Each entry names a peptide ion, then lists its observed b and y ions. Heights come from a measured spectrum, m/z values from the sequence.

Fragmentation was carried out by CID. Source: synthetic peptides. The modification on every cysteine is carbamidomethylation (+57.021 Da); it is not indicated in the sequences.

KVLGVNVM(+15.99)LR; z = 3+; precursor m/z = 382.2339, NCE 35
114.589	1	b2^2
144.605	1	y2^2
171.131	1	b3^2
175.119	19	y1
199.642	1	b4^2
218.123	6	y3^2
228.171	5	b2
249.176	7	b5^2
267.657	33	y4^2
288.203	66	y2
306.197	26	b6^2
324.679	91	y5^2
341.255	43	b3
355.732	64	b7^2
398.276	34	b4
402.723	13	y7^2
429.249	24	b8^2
435.238	100	y3
459.266	9	y8^2
485.791	7	b9^2
497.345	58	b5
508.800	6	y9^2
534.307	43	y4
611.388	41	b6
648.350	14	y5
710.456	4	b7
747.418	1	y6
804.440	1	y7
857.491	1	b8
917.524	1	y8

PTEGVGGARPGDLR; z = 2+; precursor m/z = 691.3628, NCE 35
199.108	1	b2
288.203	61	y2
328.150	1	b3
385.172	1	b4
403.230	1	y3
413.214	1	b9^2
449.746	1	y9^2
460.251	1	y4
484.240	1	b5
490.251	1	b11^2
499.281	1	y10^2
527.791	7	y11^2
541.262	1	b6
547.765	1	b12^2
557.304	4	y5
592.313	1	y12^2
598.283	1	b7
604.307	1	b13^2
642.836	1	y13^2
669.320	3	b8
713.405	1	y6
784.442	1	y7
825.421	5	b9
841.464	1	y8
898.485	1	y9
922.474	1	b10
979.496	1	b11
997.554	2	y10
1054.575	1	y11
1094.522	100	b12
1183.618	1	y12
1207.607	2	b13
1284.666	1	y13

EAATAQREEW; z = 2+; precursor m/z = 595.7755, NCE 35
201.087	8	b2
205.097	62	y1
272.124	12	b3
334.140	17	y2
364.688	1	b7^2
373.172	11	b4
374.175	2	y5^2
409.693	4	y6^2
429.209	1	b8^2
444.209	15	b5
460.217	40	y7^2
463.182	6	y3
493.731	40	b9^2
495.736	39	y8^2
531.254	7	y9^2
572.267	18	b6
619.283	85	y4
728.369	14	b7
747.342	100	y5
818.379	92	y6
857.411	44	b8
919.427	47	y7
986.454	94	b9
990.464	25	y8
1061.501	1	y9

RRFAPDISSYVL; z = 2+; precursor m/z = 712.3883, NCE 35
231.170	4	y2
313.210	3	b2
372.201	100	b6^2
394.234	1	y3
428.743	6	b7^2
460.278	4	b3
472.259	2	b8^2
481.266	5	y4
515.775	13	b9^2
531.315	6	b4
568.298	6	y5
597.307	83	b10^2
628.368	8	b5
634.338	2	y11^2
646.841	82	b11^2
681.382	31	y6
743.395	80	b6
796.409	1	y7
856.479	4	b7
893.461	2	y8
943.511	1	b8
964.499	3	y9
1030.543	1	b9
1111.567	1	y10
1193.606	4	b10
1267.668	3	y11

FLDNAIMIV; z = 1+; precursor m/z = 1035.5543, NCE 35
362.211	1	y3
376.187	1	b3
475.295	1	y4
490.230	1	b4
546.332	1	y5
561.267	9	b5
660.375	1	y6
674.351	22	b6
775.402	1	y7
805.391	37	b7
888.486	1	y8
918.475	100	b8